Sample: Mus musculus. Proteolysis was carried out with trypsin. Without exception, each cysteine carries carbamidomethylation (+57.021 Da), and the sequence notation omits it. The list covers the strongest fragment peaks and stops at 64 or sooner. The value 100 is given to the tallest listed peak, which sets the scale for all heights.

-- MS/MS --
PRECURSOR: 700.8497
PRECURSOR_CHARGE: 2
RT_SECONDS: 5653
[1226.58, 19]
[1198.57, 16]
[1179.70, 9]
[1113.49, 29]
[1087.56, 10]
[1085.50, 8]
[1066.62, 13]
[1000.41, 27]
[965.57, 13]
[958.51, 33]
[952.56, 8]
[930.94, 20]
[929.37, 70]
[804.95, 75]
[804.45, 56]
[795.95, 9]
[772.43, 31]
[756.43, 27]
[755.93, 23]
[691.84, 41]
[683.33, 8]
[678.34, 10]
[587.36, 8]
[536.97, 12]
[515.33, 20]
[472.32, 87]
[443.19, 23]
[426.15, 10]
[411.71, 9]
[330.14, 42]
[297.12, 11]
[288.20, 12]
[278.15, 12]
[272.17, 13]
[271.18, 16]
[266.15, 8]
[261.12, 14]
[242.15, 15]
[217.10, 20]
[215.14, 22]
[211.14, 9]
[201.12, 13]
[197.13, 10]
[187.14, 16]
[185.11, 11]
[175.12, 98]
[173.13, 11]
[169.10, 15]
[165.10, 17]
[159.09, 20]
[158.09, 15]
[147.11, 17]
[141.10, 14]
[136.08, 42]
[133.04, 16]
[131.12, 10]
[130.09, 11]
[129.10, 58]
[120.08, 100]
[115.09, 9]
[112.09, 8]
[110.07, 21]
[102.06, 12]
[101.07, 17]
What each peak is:
y1: 175.12
y4: 472.32
b7: 929.37
parent-H2O^2: 691.84
y8: 958.51
y7: 772.43
b9: 1113.49
b8: 1000.41
b3: 443.19
W immonium: 159.09
b10: 1226.58
y2-NH3: 271.18
y10-H2O: 1198.57
y1-NH3: 158.09
E immonium: 102.06
y2: 288.20
b2-NH3: 297.12
b1: 185.11
y9: 1087.56
b3-NH3: 426.15
a9: 1085.50
R-NH3 immonium: 112.09
y5: 587.36
Proposed peptide: [Formyl]-REEWANDALLR
Confidence: moderate, 80%
Lower-ranked matches: -